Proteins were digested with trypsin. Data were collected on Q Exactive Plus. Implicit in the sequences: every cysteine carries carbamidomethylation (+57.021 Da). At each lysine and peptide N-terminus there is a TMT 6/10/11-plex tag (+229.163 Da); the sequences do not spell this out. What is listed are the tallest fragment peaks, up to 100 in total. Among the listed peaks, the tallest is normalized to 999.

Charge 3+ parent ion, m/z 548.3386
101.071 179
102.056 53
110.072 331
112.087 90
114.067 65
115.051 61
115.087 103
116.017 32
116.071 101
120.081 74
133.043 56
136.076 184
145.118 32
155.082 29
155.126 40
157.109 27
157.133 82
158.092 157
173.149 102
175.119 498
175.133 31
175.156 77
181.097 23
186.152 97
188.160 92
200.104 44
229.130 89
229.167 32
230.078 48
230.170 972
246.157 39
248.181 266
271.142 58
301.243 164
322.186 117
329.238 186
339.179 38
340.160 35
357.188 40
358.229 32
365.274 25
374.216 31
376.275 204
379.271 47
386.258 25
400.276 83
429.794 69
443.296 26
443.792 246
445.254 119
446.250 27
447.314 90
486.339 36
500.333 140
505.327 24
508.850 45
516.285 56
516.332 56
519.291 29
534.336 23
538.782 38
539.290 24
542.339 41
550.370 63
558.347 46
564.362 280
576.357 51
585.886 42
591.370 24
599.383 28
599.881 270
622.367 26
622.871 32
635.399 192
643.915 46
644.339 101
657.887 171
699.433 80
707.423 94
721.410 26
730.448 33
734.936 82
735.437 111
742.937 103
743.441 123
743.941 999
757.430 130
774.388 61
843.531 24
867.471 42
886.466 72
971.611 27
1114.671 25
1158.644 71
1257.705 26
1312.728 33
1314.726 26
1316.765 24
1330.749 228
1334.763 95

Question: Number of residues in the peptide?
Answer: It has 11 residues.

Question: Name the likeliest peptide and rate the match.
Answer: VAKELQAAQAR
Confidence: high, 99%
Close rivals: n/a

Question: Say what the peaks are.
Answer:
- 175.12: y1+
- 246.16: y2+
- 374.22: y3+
- 445.25: y4+
- 516.29: y5+
- 644.34: y6+
- 757.43: y7+
- 886.47: y8+
- 622.37: y9++
- 657.89: y10++
- 329.24: b1+
- 400.28: b2+
- 379.27: b3++
- 443.79: b4++
- 500.33: b5++
- 564.36: b6++
- 599.88: b7++
- 635.40: b8++
- 699.43: b9++
- 734.94: b10++
- 157.11: y1-H2O+
- 158.09: y1-NH3+
- 229.13: y2-NH3+
- 357.19: y3-NH3+
- 591.37: b7-NH3++
- 301.24: a1+
- 542.34: precursor-H2O+++
- 271.14: internal-QAA
- 558.35: internal-AKE
- 101.07: imm. Q
- 102.06: imm. E
- 112.09: imm. R-NH3
- 230.17: cleaved tag
- 622.87: y9++ isotope
- 735.44: b10++ isotope